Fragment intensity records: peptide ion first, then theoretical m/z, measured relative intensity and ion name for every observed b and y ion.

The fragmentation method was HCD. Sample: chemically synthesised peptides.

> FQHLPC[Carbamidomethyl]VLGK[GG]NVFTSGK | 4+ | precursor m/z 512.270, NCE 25
[
1. 147.113,3 y1
2. 196.611,1 y4++
3. 204.134,7 y2
4. 263.642,2 b4++
5. 270.145,6 y5++
6. 276.134,4 b2
7. 291.166,15 y3
8. 312.169,2 b5++
9. 319.679,2 y6++
10. 388.884,2 y10+++
11. 392.214,39 y4
12. 413.193,10 b3
13. 432.229,3 b10+++
14. 441.718,25 b7++
15. 470.243,5 b11+++
16. 475.250,4 y12+++
17. 497.769,11 y8++
18. 498.260,31 b8++
19. 503.266,13 b12+++
20. 507.601,6 y13+++
21. 526.277,55 b4
22. 526.771,20 b9++
23. 539.282,100 y5
24. 552.289,3 b13+++
25. 582.822,56 y10++
26. 585.971,1 b14+++
27. 590.982,5 y15+++
28. 623.330,4 b5
29. 632.356,26 y11++
30. 633.668,2 y16+++
31. 633.989,1 b16+++
32. 638.351,18 y6
33. 647.840,10 b10++
34. 704.861,10 b11++
35. 712.372,13 y12++
36. 752.394,19 y7
37. 754.396,11 b12++
38. 760.898,4 y13++
39. 783.361,19 b6
40. 882.429,18 b7
41. 995.513,6 b8
42. 1051.553,6 y9
43. 1052.535,2 b9
]

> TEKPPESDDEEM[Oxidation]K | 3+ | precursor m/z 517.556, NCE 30
[
1. 147.113,7 y1
2. 231.098,34 b2
3. 294.148,21 y2
4. 341.674,17 b6++
5. 423.191,7 y3
6. 442.703,4 b8++
7. 456.245,7 b4
8. 500.217,4 b9++
9. 552.233,16 y4
10. 564.738,25 b10++
11. 596.737,100 y10++
12. 660.785,73 y11++
13. 667.260,34 y5
14. 682.341,7 b6
15. 725.306,17 y12++
16. 769.373,6 b7
17. 782.287,23 y6
18. 869.319,44 y7
19. 998.362,4 y8
20. 1095.415,13 y9
21. 1192.467,7 y10
]

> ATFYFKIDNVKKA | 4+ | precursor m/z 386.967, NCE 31
[
1. 173.092,24 b2
2. 218.150,67 y2
3. 223.160,6 y4++
4. 280.182,10 y5++
5. 346.245,31 y3
6. 394.237,8 y7++
7. 409.236,16 y10+++
8. 445.313,8 y4
9. 458.285,49 y8++
10. 485.938,4 b12+++
11. 531.819,100 y9++
12. 559.356,14 y5
13. 613.351,94 y10++
14. 674.383,33 y6
15. 686.885,8 y11++
16. 787.467,51 y7
17. 915.562,24 y8
18. 1062.631,8 y9
]

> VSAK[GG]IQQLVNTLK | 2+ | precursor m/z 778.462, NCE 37
[
1. 147.113,41 y1
2. 187.108,19 b2
3. 260.197,33 y2
4. 361.245,37 y3
5. 475.287,95 y4
6. 500.283,35 b4
7. 574.356,56 y5
8. 613.367,18 b5
9. 649.893,9 y10++
10. 687.440,55 y6
11. 741.425,7 b6
12. 815.499,52 y7
13. 943.557,100 y8
14. 982.568,5 b8
15. 1056.641,98 y9
16. 1298.779,7 y10
17. 1369.816,6 y11
]

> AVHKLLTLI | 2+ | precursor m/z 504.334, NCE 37
[
1. 132.102,100 y1
2. 171.113,24 b2
3. 245.186,69 y2
4. 308.172,86 b3
5. 419.281,24 y7++
6. 436.267,45 b4
7. 549.351,78 b5
8. 662.435,45 b6
9. 763.482,27 b7
10. 837.556,18 y7
]

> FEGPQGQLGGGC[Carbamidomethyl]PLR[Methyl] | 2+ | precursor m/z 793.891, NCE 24
[
1. 189.135,6 y1
2. 277.118,3 b2
3. 334.140,1 b3
4. 399.271,10 y3
5. 559.251,6 b5
6. 616.324,5 y5
7. 627.325,35 y12++
8. 655.835,100 y13++
9. 673.345,12 y6
10. 720.357,6 y14++
11. 730.366,43 y7
12. 744.331,8 b7
13. 843.451,28 y8
14. 857.415,16 b8
15. 914.437,2 b9
16. 971.509,9 y9
17. 1028.531,25 y10
18. 1188.510,5 b12
19. 1253.642,1 y12
20. 1310.663,6 y13
21. 1398.647,3 b14
]

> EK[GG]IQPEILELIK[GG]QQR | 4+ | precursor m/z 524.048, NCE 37
[
1. 175.119,20 y1
2. 303.178,19 y2
3. 307.169,2 b4++
4. 337.191,8 y4++
5. 372.188,22 b2
6. 393.733,11 y5++
7. 420.217,2 b6++
8. 431.236,53 y3
9. 450.275,8 y6++
10. 485.272,24 b3
11. 514.796,4 y7++
12. 533.301,2 b8++
13. 571.338,6 y8++
14. 613.330,22 b4
15. 655.381,2 y14+++
16. 673.374,100 y4
17. 710.383,2 b5
18. 740.928,3 y11++
19. 786.458,50 y5
20. 839.426,8 b6
21. 899.542,46 y6
22. 952.510,3 b7
23. 1028.585,42 y7
24. 1141.669,24 y8
25. 1254.753,8 y9
26. 1383.795,3 y10
]

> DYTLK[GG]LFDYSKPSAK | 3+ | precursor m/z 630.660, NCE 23
[
1. 147.113,2 y1
2. 279.098,17 b2
3. 380.145,11 b3
4. 390.716,5 y7++
5. 402.235,4 y4
6. 448.230,4 y8++
7. 521.764,7 y9++
8. 578.306,13 y10++
9. 617.362,4 y6
10. 699.375,36 y11++
11. 735.367,8 b5
12. 755.917,32 y12++
13. 780.425,3 y7
14. 806.441,100 y13++
15. 848.451,3 b6
16. 895.452,4 y8
17. 995.520,2 b7
18. 1042.520,3 y9
19. 1110.547,2 b8
20. 1155.604,2 y10
]

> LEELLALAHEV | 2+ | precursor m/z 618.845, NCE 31
[
1. 243.134,100 b2
2. 372.177,76 b3
3. 384.188,49 y3
4. 455.225,31 y4
5. 485.261,31 b4
6. 568.309,34 y5
7. 598.345,8 b5
8. 639.346,73 y6
9. 669.382,5 b6
10. 752.430,55 y7
11. 865.514,30 y8
12. 994.557,50 y9
13. 1123.599,13 y10
]

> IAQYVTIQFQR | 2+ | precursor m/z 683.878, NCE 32
[
1. 175.119,34 y1
2. 185.128,25 b2
3. 303.178,8 y2
4. 313.187,44 b3
5. 450.246,19 y3
6. 476.250,11 b4
7. 527.788,2 y8++
8. 575.319,2 b5
9. 578.305,35 y4
10. 627.336,3 y10++
11. 676.366,2 b6
12. 691.389,27 y5
13. 792.436,100 y6
14. 891.505,74 y7
15. 1054.568,63 y8
16. 1064.578,3 b9
17. 1182.627,14 y9
18. 1253.664,10 y10
]